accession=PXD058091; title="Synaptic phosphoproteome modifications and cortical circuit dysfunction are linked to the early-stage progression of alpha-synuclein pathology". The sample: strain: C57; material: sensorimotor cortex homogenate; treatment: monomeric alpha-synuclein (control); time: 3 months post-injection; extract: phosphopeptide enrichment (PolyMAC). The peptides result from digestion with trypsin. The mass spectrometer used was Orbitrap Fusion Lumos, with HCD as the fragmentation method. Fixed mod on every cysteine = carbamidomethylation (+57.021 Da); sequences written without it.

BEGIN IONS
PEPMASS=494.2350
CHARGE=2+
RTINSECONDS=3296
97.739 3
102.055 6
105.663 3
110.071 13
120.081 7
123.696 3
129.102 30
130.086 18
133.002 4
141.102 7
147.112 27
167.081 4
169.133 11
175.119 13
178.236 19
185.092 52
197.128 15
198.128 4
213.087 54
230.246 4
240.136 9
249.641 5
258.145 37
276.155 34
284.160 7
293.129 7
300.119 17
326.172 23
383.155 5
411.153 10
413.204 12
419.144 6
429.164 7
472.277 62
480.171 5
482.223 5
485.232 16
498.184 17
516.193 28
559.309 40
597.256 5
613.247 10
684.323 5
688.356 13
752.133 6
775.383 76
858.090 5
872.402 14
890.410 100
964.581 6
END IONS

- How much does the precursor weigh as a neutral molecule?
  Applying (m/z − 1.00728) × 2 yields 986.455 Da.

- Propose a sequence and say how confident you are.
  PDSESPVEK
Probability correct: 0.99

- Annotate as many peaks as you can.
  y1 147.112, y2 276.155, y4 472.277, y5 559.309, y6 688.356, y7 775.383, y8 890.410, b2 213.087, b3 300.119, b4 429.164, b5 516.193, b6 613.247, y1-H2O 129.102, y1-NH3 130.086, y2-H2O 258.145, y8-H2O 872.402, b4-H2O 411.153, b5-H2O 498.184, a2 185.092, precursor-H2O++ 485.232, internal PV-CO 169.133, internal PV 197.128, internal SPV 284.160, internal PVE 326.172, internal ESPV 413.204, internal DSES 419.144, E immonium 102.055

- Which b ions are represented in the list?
  b2, b3, b4, b5 and b6.